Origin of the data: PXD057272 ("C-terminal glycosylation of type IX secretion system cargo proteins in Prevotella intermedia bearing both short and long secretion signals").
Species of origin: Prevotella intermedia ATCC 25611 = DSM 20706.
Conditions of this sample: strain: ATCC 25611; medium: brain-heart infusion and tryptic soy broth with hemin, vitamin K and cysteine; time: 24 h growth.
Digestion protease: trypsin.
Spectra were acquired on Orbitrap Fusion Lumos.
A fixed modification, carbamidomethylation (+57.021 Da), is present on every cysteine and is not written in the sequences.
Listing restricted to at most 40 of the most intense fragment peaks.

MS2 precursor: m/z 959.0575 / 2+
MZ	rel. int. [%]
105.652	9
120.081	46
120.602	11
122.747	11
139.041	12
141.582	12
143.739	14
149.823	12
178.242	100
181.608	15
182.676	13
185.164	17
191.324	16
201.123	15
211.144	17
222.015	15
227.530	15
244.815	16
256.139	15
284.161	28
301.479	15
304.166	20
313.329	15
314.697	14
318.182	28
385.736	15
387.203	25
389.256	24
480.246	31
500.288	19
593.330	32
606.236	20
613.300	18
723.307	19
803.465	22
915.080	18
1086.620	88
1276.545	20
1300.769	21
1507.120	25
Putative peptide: IGFVTVTLPVSPIIAFDK
How sure: probable
Molecular formula: C93H149N19O24
Monoisotopic mass: 1916.1023 Da
Matched intensity: 35%
Backbone bonds with an ion: 5 of 17
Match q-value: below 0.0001
Measured neutral mass: 1916.100 Da
Stretches of unproven order: I1-F3, V4-L8, P9-S11, P12-I13, A15-K18
Matched peaks: imm F 120.081, int. PVS 284.161, int. GFV 304.166, b3 318.182, y4 480.246, b5-H2O 500.288, y5 593.330, y7 803.465, y10 1086.620